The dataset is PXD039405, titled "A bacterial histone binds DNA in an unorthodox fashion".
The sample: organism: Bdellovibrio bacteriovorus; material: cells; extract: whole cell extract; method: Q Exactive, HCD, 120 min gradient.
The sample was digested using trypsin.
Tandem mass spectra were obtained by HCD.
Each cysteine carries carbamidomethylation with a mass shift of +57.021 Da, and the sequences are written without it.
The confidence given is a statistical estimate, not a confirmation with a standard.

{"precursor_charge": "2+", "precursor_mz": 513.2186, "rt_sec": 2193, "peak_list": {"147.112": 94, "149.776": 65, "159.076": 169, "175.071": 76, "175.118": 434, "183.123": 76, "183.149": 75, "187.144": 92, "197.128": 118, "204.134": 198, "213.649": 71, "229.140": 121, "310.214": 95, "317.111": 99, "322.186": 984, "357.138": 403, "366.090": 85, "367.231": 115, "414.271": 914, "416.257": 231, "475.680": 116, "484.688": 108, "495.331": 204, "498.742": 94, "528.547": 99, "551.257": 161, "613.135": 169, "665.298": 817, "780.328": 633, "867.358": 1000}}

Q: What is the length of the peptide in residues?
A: 9 residues.

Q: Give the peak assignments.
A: y1+ +R at 175.118, y2+ +F at 322.186, y4+ +ND at 551.257, y5+ +N at 665.298, y6+ +D at 780.328, y7+ +S at 867.358, b2+ +AS at 159.076, SS internal at 175.071, SDN internal at 317.111

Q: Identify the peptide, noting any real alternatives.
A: ASSDNNDFR - 0.99